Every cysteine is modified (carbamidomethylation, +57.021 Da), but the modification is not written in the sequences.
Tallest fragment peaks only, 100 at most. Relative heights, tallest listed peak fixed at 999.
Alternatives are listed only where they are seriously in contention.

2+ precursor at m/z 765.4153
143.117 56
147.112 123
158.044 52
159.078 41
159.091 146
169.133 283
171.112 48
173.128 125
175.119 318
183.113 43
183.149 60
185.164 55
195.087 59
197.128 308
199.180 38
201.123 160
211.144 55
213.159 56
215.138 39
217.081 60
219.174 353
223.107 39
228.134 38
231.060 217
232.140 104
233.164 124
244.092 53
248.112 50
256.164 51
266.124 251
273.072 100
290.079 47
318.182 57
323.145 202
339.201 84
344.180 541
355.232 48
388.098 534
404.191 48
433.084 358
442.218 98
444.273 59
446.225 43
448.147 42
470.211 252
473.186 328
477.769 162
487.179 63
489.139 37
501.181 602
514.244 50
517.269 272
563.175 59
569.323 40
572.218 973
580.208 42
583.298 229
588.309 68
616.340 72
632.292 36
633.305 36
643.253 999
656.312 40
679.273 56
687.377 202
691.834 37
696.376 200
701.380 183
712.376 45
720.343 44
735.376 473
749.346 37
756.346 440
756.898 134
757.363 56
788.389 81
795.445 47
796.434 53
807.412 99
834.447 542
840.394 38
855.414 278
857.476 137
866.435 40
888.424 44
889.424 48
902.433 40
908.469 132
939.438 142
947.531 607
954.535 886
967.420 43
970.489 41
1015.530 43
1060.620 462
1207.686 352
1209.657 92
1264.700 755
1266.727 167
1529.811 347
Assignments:
y1 +R: 175.119
y3 +ND: 404.191
y4 +I: 517.269
y5 +A: 588.309
y6 +F: 735.376
y7 +V: 834.447
y8 +L: 947.531
y9 +L: 1060.620
y10 +F: 1207.686
y11 +G: 1264.700
y12^2 +H: 701.380
b3 +AGH: 266.124
b4 +G: 323.145
b5 +F: 470.211
b6 +L: 583.298
b7 +L: 696.376
b8 +V: 795.445
b3-H2O: 248.112
a5: 442.218
precursor-NH3^2: 756.898
precursor: 1529.811
internal-GFL: 318.182
Ranked matches: {"AGHGFLLVFAINDR": "confident, 99%"}
Modified residues: none
Elemental formula: C71H108N20O18
Monoisotopic mass: 1528.8150 Da
Cleavages seen: 11 of 13
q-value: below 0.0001
Organism: Homo sapiens
Stretches of unproven order: A1-G2, N12-D13

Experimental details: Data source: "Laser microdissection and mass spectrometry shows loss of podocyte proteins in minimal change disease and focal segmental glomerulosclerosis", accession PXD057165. In terms of species, the sample is from Homo sapiens. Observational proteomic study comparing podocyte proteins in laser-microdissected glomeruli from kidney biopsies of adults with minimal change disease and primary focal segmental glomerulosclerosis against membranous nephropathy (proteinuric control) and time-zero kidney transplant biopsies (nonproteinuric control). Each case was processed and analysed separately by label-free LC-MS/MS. Sample details: material: kidney glomeruli (laser-microdissected, FFPE biopsy); clinical group: membranous nephropathy. Cleavage enzyme: trypsin. The instrument in this experiment was Q Exactive.